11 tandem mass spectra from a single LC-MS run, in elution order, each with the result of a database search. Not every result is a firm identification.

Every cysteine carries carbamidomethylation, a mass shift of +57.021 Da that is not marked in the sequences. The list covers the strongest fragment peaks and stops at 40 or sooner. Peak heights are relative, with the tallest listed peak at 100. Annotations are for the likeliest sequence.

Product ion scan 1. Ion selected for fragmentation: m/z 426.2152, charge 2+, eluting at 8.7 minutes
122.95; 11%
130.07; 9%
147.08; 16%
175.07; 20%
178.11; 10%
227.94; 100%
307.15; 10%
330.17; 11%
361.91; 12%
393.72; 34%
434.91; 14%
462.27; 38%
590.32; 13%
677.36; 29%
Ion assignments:
147.08 → a2
175.07 → b2
330.17 → y6-H2O 2+
462.27 → y4
590.32 → y5
677.36 → y6
Top candidate: SSSQSLSR
Estimated confidence: good
PTMs: none; Molecular formula: C32H58N12O15; Precursor mass error: +1.6 ppm

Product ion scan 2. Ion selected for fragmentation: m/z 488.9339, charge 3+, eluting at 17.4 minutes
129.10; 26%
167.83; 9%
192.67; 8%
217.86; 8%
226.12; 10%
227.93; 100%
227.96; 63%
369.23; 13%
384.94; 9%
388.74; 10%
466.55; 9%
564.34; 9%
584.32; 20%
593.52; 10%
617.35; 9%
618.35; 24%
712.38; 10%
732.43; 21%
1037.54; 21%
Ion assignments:
369.23 → y3
584.32 → y5
712.38 → y6
1037.54 → y9
Top candidate: VEAKPEVQSQPPR
Estimated confidence: good
PTMs: none; Molecular formula: C63H105N19O21; Precursor mass error: +4.5 ppm

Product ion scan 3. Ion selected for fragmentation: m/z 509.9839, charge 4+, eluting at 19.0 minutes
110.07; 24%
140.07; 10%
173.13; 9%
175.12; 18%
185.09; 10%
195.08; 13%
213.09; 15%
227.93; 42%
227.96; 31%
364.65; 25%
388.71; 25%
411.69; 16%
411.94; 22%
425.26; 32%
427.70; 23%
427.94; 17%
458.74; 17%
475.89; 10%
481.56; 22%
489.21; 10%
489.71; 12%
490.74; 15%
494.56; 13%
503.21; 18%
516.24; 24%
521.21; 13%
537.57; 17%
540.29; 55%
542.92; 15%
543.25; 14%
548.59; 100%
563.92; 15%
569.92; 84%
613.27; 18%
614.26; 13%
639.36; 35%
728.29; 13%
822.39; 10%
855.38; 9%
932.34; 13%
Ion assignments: -
Top candidate: unidentified

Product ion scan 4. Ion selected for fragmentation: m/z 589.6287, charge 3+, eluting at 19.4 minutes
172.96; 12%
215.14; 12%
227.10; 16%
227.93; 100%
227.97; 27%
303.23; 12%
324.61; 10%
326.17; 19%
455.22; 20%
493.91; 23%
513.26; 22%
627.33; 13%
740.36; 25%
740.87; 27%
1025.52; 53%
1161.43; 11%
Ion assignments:
326.17 → internal VPE
455.22 → internal PEVE
493.91 → y13 3+
513.26 → y9 2+
627.33 → y11 2+
740.36 → y13 2+
1025.52 → y9
Top candidate: TSVPEVEPAQDSHSRK
Estimated confidence: tentative

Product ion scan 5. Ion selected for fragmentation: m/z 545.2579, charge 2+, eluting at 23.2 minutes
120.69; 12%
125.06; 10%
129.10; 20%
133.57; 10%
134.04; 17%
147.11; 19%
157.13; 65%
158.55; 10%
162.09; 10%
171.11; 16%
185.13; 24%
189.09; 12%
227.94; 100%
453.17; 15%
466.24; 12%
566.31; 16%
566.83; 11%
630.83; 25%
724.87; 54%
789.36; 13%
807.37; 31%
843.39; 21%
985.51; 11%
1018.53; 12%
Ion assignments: -
Top candidate: unknown

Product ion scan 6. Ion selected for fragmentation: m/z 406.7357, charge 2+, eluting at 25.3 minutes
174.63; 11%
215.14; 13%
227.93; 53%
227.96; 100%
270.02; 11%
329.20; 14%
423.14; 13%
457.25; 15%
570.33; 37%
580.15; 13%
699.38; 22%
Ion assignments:
215.14 → a2
329.20 → y3
457.25 → y4
570.33 → y5
699.38 → y6
Top candidate: LELQGPR
Estimated confidence: good
PTMs: none; Molecular formula: C35H61N11O11; Precursor mass error: +2.0 ppm

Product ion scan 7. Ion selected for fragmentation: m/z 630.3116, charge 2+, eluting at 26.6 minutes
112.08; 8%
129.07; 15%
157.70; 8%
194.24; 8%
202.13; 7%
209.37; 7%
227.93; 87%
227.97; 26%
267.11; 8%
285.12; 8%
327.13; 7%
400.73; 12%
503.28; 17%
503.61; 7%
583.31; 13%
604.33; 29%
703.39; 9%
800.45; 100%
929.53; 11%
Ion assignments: -
Top candidate: no confident match

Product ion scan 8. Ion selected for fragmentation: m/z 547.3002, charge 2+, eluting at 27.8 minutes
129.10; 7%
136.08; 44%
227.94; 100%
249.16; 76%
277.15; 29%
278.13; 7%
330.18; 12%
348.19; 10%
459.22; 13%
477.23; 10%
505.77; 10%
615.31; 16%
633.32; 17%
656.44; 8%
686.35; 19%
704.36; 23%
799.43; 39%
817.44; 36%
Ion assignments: -
Top candidate: unidentified

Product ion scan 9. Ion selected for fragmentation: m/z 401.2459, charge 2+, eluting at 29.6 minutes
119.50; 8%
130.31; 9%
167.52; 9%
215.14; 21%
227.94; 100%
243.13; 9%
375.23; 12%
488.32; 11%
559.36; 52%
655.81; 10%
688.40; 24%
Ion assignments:
215.14 → a2
243.13 → b2
375.23 → y3
488.32 → y4
559.36 → y5
688.40 → y6
Top candidate: LEAIISR
Estimated confidence: good
PTMs: none; Molecular formula: C35H64N10O11; Precursor mass error: +2.0 ppm

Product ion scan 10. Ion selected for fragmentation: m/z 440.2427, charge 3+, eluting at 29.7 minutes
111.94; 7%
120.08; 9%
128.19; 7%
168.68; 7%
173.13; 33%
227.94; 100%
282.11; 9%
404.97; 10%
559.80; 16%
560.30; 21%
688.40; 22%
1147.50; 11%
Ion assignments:
120.08 → imm. F
173.13 → a2
559.80 → y9 2+
560.30 → y4
688.40 → y5
Top candidate: SLDTTIKTFHR
Estimated confidence: good
PTMs: none; Molecular formula: C58H95N17O18; Precursor mass error: +1.6 ppm

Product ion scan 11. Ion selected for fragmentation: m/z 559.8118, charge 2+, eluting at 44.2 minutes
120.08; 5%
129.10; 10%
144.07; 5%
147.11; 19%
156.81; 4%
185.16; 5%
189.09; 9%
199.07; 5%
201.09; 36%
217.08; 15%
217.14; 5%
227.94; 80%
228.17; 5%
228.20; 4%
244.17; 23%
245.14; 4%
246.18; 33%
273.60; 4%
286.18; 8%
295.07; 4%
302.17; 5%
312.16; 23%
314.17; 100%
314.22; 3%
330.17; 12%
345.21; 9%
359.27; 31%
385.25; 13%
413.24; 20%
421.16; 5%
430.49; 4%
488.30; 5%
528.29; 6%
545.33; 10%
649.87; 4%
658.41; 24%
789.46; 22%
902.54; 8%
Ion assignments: -
Top candidate: not identified

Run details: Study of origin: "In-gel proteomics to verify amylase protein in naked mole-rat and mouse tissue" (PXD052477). The study covers Mus musculus and Heterocephalus glaber. Protein cleavage by trypsin. The measurements used Orbitrap Exploris 480 as the mass spectrometer and HCD for fragmentation.